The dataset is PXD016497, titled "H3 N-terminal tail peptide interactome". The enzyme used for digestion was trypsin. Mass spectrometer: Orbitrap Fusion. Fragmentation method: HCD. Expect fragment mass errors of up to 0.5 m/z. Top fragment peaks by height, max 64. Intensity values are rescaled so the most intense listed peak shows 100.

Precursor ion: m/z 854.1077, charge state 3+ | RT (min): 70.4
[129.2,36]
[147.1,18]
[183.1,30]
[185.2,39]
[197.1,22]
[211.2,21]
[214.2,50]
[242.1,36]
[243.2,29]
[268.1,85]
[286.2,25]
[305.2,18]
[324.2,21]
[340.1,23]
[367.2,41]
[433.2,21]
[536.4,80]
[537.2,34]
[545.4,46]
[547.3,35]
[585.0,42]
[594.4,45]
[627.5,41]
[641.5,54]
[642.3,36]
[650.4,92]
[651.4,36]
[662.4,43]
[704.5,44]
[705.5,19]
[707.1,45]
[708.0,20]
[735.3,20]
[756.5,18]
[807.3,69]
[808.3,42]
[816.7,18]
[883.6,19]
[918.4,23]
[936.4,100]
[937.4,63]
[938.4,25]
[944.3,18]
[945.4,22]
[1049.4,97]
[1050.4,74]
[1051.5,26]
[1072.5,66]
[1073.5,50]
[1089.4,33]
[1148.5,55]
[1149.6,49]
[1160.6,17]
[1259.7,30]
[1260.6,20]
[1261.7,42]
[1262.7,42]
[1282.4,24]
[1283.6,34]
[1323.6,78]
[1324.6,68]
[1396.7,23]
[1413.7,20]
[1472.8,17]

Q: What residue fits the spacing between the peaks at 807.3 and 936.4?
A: Observed 129.1, residue mass 129.0, matched to glutamate (E).

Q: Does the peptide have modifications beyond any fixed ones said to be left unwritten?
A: No reportable modification.

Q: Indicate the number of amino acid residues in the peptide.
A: Its length is 23 residues.

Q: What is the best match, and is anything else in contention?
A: QLIEEHPNQPLLVLEMENGASAK, near certain

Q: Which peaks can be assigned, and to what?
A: 936.4 -> y9; 1049.4 -> y10; 650.4 -> b11^2+; 1050.4 -> y10 isotope; 807.3 -> y8; 1072.5 -> b9-NH3; 937.4 -> y9 isotope; 1148.5 -> y11; 1073.5 -> b9-NH3 isotope; 214.2 -> a2; 1149.6 -> y11 isotope; 545.4 -> b9^2+; 707.1 -> b12^2+; 1261.7 -> y12; 1262.7 -> y12 isotope; 808.3 -> y8 isotope; 129.2 -> y1-H2O; 242.1 -> b2; 547.3 -> y6; 1089.4 -> b9; 918.4 -> y9-H2O; 433.2 -> y5; 305.2 -> y3; 756.5 -> b13^2+; 944.3 -> b8-NH3; 147.1 -> y1

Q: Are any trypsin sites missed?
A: No, none.

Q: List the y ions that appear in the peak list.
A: y1, y3, y5, y6, y8, y9, y10, y11 and y12.

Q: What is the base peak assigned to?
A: The peak at m/z 936.4 is y9: the last 9 residues (EMENGASAK), charge 1+.

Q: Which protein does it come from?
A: Alanine--tRNA ligase (LOC100158432, B1WBD3), residues 847 to 869; it is shared, with other genes numbering 1.